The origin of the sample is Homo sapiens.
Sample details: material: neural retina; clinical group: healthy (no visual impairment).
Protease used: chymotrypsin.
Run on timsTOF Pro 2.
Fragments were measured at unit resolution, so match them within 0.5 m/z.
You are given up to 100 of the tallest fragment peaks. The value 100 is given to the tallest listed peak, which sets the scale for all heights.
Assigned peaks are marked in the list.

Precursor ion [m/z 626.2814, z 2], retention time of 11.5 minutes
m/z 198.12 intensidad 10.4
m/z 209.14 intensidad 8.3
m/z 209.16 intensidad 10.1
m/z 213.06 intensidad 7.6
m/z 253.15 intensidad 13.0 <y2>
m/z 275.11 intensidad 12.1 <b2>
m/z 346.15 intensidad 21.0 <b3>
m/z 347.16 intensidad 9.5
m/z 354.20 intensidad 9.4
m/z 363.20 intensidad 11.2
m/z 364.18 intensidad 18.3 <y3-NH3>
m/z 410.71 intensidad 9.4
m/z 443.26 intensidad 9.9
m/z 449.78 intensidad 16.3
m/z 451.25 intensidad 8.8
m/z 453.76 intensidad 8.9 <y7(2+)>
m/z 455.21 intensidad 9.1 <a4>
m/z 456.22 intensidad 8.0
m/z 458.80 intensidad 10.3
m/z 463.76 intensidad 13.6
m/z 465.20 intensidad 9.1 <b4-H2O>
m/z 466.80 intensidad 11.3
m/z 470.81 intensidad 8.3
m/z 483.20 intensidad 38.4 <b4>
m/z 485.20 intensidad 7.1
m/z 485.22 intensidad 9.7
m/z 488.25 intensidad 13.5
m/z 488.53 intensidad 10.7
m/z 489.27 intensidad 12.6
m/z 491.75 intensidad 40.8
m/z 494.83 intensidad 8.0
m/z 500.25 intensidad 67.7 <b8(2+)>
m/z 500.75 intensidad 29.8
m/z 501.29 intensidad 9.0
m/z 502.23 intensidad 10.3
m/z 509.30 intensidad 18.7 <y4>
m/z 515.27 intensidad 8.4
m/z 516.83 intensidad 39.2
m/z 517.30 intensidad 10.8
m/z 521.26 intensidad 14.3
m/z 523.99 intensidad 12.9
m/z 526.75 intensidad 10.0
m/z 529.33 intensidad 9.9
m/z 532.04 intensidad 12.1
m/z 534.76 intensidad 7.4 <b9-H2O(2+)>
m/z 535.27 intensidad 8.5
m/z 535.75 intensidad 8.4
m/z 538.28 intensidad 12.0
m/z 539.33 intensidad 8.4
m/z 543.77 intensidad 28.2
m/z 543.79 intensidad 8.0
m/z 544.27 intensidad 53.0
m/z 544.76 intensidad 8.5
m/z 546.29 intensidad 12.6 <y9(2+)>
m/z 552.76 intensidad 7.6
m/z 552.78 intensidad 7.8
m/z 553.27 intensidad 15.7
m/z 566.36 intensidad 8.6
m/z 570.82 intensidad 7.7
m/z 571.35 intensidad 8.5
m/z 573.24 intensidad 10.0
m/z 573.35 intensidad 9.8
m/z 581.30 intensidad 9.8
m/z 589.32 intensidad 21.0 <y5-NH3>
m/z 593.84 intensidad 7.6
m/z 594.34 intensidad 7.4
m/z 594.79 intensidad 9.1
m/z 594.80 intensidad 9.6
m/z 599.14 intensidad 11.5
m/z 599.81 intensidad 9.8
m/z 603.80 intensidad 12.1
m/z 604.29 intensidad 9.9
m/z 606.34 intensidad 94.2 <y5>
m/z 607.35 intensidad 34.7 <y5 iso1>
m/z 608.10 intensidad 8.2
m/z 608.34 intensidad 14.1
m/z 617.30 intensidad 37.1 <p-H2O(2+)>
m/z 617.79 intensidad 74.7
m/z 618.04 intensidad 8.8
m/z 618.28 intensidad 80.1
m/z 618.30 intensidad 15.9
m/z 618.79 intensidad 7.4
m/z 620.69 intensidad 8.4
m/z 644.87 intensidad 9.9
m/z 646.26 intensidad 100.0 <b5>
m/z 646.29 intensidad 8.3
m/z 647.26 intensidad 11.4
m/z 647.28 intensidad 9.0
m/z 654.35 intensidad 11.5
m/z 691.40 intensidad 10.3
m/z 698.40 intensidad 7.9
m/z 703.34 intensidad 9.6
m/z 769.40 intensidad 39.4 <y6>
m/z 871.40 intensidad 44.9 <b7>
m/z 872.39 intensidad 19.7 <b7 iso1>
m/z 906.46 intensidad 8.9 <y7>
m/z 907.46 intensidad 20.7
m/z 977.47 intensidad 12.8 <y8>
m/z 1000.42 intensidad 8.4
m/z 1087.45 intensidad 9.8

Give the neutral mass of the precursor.
Evaluating 2 × (m/z − 1.00728) gives 1250.548 Da.

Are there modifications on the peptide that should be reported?
Yes: carbamidomethylation on C1.

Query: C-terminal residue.
F, phenylalanine.

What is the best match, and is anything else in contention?
1. C[+57.0215]NAHYPKQSF (prob. 0.99)

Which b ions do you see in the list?
b2, b3, b4, b5, b7 and b8.

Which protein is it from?
LIM and SH3 domain protein 1 (LASP1, Q14847), residues 53 to 62 (not unique: other genes encoding it, 1).

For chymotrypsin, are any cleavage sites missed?
Missed sites: 0.

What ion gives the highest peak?
m/z: 646.26 | Ion: b5 | Description: the first 5 residues (CNAHY), charge 1+